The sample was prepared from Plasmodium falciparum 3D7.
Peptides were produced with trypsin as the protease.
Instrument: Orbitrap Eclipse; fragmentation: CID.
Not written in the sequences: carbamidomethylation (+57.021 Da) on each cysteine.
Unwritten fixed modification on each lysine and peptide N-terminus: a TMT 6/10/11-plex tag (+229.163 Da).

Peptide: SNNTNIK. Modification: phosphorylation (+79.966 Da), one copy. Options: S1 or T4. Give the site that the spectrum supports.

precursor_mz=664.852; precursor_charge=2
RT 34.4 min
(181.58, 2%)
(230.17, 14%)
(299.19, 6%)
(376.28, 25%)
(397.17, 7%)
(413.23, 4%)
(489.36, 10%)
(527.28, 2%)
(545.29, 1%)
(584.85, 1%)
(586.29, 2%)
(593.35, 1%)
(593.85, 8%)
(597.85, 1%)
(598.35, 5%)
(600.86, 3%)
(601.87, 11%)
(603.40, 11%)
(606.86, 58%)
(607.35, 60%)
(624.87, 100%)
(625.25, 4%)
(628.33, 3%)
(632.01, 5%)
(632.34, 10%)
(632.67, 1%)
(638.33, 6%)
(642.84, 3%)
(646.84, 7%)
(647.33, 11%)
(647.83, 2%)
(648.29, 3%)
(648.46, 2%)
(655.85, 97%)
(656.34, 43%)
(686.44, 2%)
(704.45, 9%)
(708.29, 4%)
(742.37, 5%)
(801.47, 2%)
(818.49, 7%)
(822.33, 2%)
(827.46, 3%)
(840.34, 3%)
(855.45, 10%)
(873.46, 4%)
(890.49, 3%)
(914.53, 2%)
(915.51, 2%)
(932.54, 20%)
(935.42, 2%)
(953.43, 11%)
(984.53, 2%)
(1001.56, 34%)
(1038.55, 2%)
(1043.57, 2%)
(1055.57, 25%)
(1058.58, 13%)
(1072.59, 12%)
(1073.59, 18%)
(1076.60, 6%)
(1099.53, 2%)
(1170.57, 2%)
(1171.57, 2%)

What is seen for y4 at 704.45, y5 at 818.49 and y6 at 932.54 fits S1 and does not fit T4. The site of modification is S1; the peptide is S(ph)NNTNIK.

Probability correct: 99%
Annotation: 230.17 -> tag ion, 376.28 -> y1, 397.17 -> b1, 413.23 -> b2-H3PO4, 489.36 -> y2, 527.28 -> b3-H3PO4, 603.40 -> y3, 625.25 -> b3, 628.33 -> b4-H3PO4, 655.85 -> precursor-H2O²⁺, 656.34 -> precursor-NH3²⁺, 686.44 -> y4-H2O, 704.45 -> y4, 708.29 -> b4-H2O, 742.37 -> b5-H3PO4, 801.47 -> y5-NH3, 818.49 -> y5, 822.33 -> b5-H2O, 840.34 -> b5, 855.45 -> b6-H3PO4, 914.53 -> y6-H2O, 915.51 -> y6-NH3, 932.54 -> y6, 935.42 -> b6-H2O, 953.43 -> b6